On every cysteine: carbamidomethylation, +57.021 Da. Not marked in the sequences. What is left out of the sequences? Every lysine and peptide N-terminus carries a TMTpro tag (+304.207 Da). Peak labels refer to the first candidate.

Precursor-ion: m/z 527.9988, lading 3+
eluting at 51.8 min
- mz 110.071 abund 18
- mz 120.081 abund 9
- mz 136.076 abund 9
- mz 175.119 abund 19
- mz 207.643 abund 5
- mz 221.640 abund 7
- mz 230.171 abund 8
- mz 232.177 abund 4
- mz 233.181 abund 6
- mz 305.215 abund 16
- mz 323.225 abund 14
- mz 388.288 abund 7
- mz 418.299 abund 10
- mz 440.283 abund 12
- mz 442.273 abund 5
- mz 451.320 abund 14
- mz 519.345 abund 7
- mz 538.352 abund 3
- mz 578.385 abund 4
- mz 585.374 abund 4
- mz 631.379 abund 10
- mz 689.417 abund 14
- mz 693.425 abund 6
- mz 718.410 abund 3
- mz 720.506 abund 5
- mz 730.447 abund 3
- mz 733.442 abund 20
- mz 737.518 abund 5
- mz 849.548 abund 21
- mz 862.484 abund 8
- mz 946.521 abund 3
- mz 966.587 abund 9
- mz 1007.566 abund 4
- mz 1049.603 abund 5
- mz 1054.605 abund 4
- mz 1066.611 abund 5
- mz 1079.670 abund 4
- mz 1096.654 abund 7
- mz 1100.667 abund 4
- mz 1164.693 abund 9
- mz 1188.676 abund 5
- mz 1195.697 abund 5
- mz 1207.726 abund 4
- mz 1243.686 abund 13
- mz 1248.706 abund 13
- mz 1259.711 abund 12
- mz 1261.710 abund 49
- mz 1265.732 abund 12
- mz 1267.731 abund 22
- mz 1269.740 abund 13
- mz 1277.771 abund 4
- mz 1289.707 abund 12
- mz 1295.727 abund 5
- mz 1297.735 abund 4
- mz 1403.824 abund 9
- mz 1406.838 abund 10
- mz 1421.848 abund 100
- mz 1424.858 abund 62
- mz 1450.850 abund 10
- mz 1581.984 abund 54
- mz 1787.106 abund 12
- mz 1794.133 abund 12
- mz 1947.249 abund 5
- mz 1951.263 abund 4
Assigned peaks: {"175.119": "y(1)", "720.506": "y(3)", "849.548": "y(4)", "1164.693": "y(7)", "418.299": "b(1)", "519.345": "b(2)", "733.442": "b(4)", "862.484": "b(5)", "1581.984": "p", "305.215": "intact tag"}
Possible sequences:
  LTVDELKR (0.90)
Theoretical neutral mass: 1580.9747 Da | Explained intensity: 22% | Taxon: Rattus norvegicus | Observed mass: 1580.975 Da | Order not fixed by the main ion series: V3-D4, L6-K7

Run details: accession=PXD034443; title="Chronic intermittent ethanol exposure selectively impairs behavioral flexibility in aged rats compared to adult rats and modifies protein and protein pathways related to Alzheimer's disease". The sample material stems from Rattus norvegicus. The digestion used trypsin. Recorded on Q Exactive HF.